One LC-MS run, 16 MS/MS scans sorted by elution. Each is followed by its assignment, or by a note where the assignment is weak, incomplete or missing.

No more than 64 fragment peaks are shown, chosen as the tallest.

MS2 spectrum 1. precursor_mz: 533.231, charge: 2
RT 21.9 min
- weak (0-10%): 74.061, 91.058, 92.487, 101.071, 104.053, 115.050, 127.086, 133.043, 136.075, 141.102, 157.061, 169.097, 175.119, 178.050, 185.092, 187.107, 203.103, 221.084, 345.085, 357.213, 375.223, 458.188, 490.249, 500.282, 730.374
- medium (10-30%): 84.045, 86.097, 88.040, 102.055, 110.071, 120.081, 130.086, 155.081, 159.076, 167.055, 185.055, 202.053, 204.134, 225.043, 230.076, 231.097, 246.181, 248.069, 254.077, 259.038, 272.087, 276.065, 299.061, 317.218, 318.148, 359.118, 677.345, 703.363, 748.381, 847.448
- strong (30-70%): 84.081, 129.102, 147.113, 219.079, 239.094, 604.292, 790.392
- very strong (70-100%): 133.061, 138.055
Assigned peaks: 147.113 y1, 246.181 y2, 375.223 y3, 490.249 y4, 604.292 y5, 703.363 y6, 790.392 y7, 276.065 b2, 129.102 y1-H2O, 130.086 y1-NH3, 357.213 y3-H2O, 345.085 b3-H2O, 88.040 a1, 248.069 a2, 359.118 internal NDE, 458.188 internal VNDE, 84.045 imm(E-H2O), 84.081 imm(K-NH3), 102.055 imm(E), 133.043 imm(C(cam))
Suggested sequence: DC[Carbamidomethyl]SVNDEVK
Chance of being right: 99%
Other contenders: n/a
Modified residues: carbamidomethylation on C2
Observed mass: 1064.447 Da

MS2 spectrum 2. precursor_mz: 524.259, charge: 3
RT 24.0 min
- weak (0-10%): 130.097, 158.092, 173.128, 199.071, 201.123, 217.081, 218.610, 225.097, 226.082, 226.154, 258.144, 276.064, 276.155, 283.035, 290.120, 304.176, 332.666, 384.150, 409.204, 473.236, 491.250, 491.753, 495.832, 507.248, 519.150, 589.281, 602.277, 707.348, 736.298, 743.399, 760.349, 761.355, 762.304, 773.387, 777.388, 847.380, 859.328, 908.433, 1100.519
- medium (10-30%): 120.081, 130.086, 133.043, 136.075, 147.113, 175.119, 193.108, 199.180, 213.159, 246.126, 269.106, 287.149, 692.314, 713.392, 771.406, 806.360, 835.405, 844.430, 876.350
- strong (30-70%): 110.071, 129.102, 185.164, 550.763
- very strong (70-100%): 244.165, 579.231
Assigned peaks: 147.113 y1, 276.155 y2, 589.281 y5, 1100.519 y11, 550.763 y11++, 129.102 y1-H2O, 130.086 y1-NH3, 258.144 y2-H2O, 199.180 a2
Suggested sequence: LLDEPGGGDKPSEEK
Chance of being right: 90%
Other contenders: n/a
Modified residues: none
Observed mass: 1569.755 Da
Likely co-fragmented peptide: FRC[Carbamidomethyl]DINC[Carbamidomethyl]ENDPK, 3+, precursor 523.23. Ions: 244.165 y2, 304.176 b2, 473.236 y4, 579.231 b4, 602.277 y5, 692.314 b5, 762.304 y6, 806.360 b6, 876.350 y7

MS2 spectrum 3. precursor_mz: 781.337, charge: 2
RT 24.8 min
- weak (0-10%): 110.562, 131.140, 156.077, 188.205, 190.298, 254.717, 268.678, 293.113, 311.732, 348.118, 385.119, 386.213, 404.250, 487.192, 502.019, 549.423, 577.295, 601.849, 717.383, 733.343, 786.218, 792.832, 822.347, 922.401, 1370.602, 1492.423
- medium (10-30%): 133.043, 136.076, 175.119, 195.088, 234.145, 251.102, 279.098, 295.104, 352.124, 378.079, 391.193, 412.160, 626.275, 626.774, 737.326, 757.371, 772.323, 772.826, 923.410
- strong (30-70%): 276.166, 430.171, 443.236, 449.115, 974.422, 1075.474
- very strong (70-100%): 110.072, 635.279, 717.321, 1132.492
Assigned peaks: 175.119 y1, 386.213 y3, 443.236 y4, 757.371 y6, 974.422 y8, 1075.474 y9, 1132.492 y10, 635.279 y11++, 293.113 b2, 430.171 b3, 487.192 b4, 626.275 y11-H2O++, 412.160 b3-H2O, 772.323 prec-H2O++, 195.088 internal HG, 110.072 imm(H), 133.043 imm(C(cam)), 136.076 imm(Y), 626.774 y11-H2O++ iso1, 772.826 prec-H2O++ iso1
Suggested sequence: YEHGTGC[Carbamidomethyl]WQGPNR
Chance of being right: 99%
Other contenders: n/a
Modified residues: carbamidomethylation on C7
Observed mass: 1560.659 Da

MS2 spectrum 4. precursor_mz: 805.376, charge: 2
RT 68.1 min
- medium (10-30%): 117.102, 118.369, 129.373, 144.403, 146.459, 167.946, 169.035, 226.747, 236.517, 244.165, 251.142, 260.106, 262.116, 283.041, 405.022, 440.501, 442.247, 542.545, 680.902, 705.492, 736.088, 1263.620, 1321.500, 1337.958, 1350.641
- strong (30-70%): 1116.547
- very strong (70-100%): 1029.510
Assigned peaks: 1029.510 y8, 1116.547 y9, 1263.620 y10, 1350.641 y11, 260.106 b2
Suggested sequence: VC[Carbamidomethyl]SFSPC[Carbamidomethyl]IEQVQR
Chance of being right: 90%
Other contenders: n/a
Modified residues: carbamidomethylation on C2 and carbamidomethylation on C7
Observed mass: 1608.737 Da

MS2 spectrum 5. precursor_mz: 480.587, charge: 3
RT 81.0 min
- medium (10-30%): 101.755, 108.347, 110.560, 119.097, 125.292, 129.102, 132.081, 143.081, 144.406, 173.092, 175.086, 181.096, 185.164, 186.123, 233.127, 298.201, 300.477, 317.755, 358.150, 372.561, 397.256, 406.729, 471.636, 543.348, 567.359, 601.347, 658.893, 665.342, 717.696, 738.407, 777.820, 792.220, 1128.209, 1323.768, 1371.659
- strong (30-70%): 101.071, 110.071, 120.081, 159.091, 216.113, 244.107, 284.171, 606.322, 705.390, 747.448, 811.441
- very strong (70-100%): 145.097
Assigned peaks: 284.171 y2, 397.256 y3, 567.359 y5, 811.441 y7, 173.092 b2, 129.102 y1-H2O, 747.448 y7-CH4SO, 145.097 a2, 358.150 internal GWN, 665.342 internal PM[Oxidation]GLIH, 110.071 imm(H), 159.091 imm(W)
Suggested sequence: TAGWNVPM[Oxidation]GLIHK
Chance of being right: 90%
Other contenders: n/a
Modified residues: oxidation on M8
Observed mass: 1438.739 Da

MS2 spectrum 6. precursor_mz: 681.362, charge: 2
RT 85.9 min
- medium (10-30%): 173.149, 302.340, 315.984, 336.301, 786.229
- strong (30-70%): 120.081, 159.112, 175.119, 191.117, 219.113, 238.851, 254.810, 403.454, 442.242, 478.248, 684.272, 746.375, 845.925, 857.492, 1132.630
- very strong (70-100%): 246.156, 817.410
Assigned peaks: 175.119 y1, 246.156 y2, 746.375 y7, 817.410 y8, 219.113 b2, 191.117 a2, 120.081 imm(F)
Suggested sequence: FALNVAGQSLDAR
Chance of being right: 90%
Other contenders: n/a
Modified residues: none
Observed mass: 1360.709 Da

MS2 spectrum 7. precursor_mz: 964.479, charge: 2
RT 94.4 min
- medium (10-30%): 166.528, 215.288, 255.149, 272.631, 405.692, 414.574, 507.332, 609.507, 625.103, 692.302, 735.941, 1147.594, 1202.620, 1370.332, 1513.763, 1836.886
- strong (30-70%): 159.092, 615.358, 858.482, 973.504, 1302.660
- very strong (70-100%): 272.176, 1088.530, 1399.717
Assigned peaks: 615.358 y6, 858.482 y9, 973.504 y10, 1088.530 y11, 1302.660 y13, 1399.717 y14, 1513.763 y15, 272.176 a2, 159.092 imm(W)
Suggested sequence: WIDNPTIDDSGVGQAAIR
Chance of being right: 90%
Other contenders: n/a
Modified residues: none
Observed mass: 1926.943 Da

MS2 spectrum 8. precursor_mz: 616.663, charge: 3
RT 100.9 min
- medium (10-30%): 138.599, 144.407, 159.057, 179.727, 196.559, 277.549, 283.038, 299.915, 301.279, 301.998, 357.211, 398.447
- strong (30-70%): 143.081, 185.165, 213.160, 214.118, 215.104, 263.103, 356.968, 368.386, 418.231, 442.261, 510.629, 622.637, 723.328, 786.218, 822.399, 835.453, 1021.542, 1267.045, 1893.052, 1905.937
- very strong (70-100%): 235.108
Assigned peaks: 835.453 y7, 418.231 y7++, 143.081 b2, 214.118 b3, 357.211 y3-H2O
Suggested sequence: AAAADVILSSNPSYIEVK
Chance of being right: 60%
Other contenders: another sequence or form (prob. 40%)
Observed mass: 1846.967 Da

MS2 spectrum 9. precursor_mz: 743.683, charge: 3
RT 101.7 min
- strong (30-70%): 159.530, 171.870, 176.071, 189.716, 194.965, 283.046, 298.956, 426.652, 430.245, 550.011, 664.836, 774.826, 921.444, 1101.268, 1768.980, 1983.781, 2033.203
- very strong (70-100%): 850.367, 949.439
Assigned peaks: 430.245 y3, 850.367 b8, 949.439 b9, 921.444 a9
Suggested sequence: HQVDPSGEVLSFTQGGC[Carbamidomethyl]PWK
Chance of being right: 60%
Other contenders: another sequence or form (prob. 40%)
Observed mass: 2228.027 Da

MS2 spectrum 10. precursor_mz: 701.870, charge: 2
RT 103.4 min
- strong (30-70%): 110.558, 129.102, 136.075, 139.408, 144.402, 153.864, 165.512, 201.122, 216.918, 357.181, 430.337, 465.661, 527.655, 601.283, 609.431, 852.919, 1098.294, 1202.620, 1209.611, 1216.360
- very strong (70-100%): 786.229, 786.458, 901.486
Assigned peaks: 786.458 y6, 901.486 y7, 1202.620 y10, 201.122 b2
Suggested sequence: ISSDVDVNLVWR
Chance of being right: 90%
Other contenders: n/a
Modified residues: none
Observed mass: 1401.725 Da

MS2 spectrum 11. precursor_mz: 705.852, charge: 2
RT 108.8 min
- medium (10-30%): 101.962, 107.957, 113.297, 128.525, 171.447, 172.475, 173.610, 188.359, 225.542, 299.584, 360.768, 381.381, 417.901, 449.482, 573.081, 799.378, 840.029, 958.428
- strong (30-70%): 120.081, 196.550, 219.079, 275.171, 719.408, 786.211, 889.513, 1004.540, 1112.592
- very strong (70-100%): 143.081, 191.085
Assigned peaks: 275.171 y3, 719.408 y7, 889.513 y9, 1004.540 y10, 219.079 b2, 191.085 a2
Suggested sequence: SMSTDGLMTLVGAK
Chance of being right: 90%
Other contenders: n/a
Modified residues: none
Observed mass: 1409.689 Da

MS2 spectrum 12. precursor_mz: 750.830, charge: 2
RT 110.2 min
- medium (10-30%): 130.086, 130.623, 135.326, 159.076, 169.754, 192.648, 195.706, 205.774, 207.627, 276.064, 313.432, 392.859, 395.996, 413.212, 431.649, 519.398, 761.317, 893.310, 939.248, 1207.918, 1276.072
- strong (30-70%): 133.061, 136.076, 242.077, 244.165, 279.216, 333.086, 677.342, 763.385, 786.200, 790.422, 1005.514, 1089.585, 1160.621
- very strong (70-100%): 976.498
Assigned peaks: 244.165 y2, 763.385 y7, 1005.514 y9, 276.064 b2, 333.086 b3, 130.086 y1-NH3, 136.076 imm(Y)
Suggested sequence: DC[Carbamidomethyl]GYEISMGLMPK
Chance of being right: 90%
Other contenders: n/a
Modified residues: carbamidomethylation on C2
Observed mass: 1499.645 Da
Likely co-fragmented peptide: VNQAIWLLC[Carbamidomethyl]TGAR, 2+, precursor 751.40. Ions: 413.212 b4, 677.342 y6, 790.422 y7, 976.498 y8, 1089.585 y9, 1160.621 y10

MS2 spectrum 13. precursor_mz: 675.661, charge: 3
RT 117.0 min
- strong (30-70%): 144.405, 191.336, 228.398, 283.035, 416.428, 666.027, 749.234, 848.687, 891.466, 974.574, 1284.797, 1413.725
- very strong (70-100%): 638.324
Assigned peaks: 638.324 y5, 891.466 y8
Suggested sequence: DGQTGDIGYLNPGVFTQSR
Chance of being right: 60%
Other contenders: another sequence or form (prob. 40%)
Observed mass: 2023.961 Da

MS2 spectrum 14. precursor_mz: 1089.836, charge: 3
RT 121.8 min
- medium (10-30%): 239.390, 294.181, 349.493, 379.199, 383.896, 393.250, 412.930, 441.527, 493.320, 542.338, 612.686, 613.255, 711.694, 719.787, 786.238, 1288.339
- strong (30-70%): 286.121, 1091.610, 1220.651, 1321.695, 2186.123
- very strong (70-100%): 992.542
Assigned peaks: 294.181 y2, 393.250 y3, 992.542 y9, 1091.610 y10, 1220.651 y11, 1321.695 y12, 286.121 b3-H2O
Suggested sequence: MTAPTPEEMGHC[Carbamidomethyl]DNVYLTEVGDTQVVVFK
Chance of being right: 60%
Other contenders: another sequence or form (prob. 40%)
Observed mass: 3266.486 Da

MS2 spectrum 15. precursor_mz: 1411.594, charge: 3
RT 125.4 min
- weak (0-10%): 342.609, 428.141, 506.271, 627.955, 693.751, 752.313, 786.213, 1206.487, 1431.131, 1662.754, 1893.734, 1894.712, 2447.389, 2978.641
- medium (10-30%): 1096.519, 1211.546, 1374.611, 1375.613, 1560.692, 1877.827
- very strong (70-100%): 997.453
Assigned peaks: 506.271 y4, 997.453 y8, 1096.519 y9, 1211.546 y10, 1374.611 y11, 1560.692 y12, 1893.734 b18, 1375.613 y11 iso1
Suggested sequence: NEPDNHQSGGPEGEDC[Carbamidomethyl]AVVNSYSQTWYDVPC[Carbamidomethyl]SFAYPR
Chance of being right: 60%
Other contenders: another sequence or form (prob. 40%)
Observed mass: 4231.760 Da

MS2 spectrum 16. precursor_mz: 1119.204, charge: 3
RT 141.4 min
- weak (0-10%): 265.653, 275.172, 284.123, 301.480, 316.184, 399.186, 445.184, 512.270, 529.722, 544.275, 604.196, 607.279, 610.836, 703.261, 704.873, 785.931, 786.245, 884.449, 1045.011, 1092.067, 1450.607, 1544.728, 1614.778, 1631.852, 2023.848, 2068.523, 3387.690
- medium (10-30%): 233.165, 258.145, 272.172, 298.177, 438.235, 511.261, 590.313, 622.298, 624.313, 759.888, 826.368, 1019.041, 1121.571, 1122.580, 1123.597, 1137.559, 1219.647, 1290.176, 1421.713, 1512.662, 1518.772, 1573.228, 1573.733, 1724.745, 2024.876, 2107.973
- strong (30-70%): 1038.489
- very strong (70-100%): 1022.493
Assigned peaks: 275.172 y2, 438.235 y3, 624.313 y4, 826.368 y6, 1022.493 y8, 1121.571 y9, 1512.662 y12, 1724.745 y14, 2023.848 y17, 1573.228 y28++, 1631.852 b16, 258.145 y2-NH3, 607.279 y4-NH3, 399.186 internal PVSD, 703.261 internal PDDEM[Oxidation]V, 1122.580 y9 iso1, 1573.733 y28++ iso1
Suggested sequence: LPPGGLSFIDHVVGNQPDDEM[Oxidation]VPVSDWYQK
Chance of being right: 90%
Other contenders: n/a
Modified residues: oxidation on M21
Observed mass: 3354.590 Da

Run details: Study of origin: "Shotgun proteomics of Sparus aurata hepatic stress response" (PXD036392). Biological source: Sparus aurata. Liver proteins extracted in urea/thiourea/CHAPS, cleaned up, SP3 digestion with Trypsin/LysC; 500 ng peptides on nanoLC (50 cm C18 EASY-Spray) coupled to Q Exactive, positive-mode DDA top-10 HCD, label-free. Sample conditions: material: liver; trial: net handling; time: 45 days. The digest was prepared with trypsin. Instrument | Q Exactive.